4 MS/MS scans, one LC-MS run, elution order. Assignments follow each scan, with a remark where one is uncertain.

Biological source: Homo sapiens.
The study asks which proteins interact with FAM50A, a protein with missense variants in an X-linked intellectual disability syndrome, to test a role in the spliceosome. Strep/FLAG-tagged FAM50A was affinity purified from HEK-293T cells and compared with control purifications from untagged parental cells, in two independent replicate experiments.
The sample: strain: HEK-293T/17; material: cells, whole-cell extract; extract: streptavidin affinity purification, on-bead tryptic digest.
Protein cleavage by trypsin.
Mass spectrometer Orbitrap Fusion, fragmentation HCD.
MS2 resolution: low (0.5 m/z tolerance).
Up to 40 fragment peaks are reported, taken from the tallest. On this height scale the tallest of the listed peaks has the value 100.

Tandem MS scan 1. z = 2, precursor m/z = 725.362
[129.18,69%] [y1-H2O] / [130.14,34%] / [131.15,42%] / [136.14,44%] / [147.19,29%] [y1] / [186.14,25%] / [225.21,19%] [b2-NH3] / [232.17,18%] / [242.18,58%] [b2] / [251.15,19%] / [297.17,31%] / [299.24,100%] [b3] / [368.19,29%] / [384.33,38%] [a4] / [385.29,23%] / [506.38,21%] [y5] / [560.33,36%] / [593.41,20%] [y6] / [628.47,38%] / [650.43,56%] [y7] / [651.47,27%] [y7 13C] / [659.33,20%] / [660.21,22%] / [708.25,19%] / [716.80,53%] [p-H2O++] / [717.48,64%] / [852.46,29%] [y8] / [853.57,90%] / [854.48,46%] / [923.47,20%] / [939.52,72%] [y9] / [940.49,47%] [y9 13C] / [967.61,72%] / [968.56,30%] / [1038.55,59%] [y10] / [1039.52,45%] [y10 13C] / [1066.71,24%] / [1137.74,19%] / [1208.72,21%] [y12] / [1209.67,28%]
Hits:
1. LQGIVSW[+15.9949]GSGCAQK 0.40

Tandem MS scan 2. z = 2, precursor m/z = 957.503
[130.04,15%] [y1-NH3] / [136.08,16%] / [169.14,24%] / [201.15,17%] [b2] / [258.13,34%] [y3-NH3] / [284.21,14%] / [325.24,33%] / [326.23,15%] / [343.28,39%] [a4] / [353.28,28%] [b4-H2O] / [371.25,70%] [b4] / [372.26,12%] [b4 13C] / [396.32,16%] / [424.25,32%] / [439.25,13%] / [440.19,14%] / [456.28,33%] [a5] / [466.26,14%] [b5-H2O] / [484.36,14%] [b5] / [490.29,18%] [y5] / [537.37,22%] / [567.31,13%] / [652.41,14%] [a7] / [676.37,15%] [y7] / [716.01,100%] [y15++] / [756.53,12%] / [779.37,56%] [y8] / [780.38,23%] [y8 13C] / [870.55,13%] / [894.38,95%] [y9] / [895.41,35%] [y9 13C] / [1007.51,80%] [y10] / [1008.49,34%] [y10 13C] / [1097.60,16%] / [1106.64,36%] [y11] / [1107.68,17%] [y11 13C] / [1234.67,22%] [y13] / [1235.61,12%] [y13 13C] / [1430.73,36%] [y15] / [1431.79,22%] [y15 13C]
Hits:
1. ISLGLPVGAVIN[+0.9840]CADNTGAK 0.90

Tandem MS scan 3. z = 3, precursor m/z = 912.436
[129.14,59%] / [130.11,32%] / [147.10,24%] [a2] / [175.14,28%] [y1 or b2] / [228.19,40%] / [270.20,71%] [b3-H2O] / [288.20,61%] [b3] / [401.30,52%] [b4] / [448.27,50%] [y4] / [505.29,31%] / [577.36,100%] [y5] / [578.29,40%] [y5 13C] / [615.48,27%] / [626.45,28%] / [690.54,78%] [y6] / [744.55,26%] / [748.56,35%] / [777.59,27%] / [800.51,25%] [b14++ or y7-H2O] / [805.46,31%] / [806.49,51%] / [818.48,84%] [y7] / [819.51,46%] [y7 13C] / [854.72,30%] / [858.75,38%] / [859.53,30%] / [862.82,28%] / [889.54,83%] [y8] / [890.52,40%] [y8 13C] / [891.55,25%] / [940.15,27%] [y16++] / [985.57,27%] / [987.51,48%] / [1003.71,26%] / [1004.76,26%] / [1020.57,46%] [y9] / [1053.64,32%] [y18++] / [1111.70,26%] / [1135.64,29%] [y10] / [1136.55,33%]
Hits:
1. SSILLDVKPWDDETDMAQLEACVR with an M+1 precursor 0.75

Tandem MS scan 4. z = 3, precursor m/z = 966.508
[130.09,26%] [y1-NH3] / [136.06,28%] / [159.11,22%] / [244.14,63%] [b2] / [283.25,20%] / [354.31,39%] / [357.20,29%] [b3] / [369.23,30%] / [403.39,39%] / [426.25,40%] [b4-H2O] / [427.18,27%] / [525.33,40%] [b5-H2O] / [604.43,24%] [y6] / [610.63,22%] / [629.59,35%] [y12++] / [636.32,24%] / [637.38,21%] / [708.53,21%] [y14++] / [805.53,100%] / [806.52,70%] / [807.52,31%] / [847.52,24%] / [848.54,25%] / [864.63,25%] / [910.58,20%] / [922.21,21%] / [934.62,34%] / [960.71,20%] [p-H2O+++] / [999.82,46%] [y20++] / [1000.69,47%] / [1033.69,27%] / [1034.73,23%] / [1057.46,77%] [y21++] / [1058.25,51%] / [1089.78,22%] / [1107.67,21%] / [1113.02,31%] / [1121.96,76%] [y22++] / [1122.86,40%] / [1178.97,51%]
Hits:
1. DQLSVLEN[Deamidated]GVDIVVGTPGRLDDLVSTGK 0.40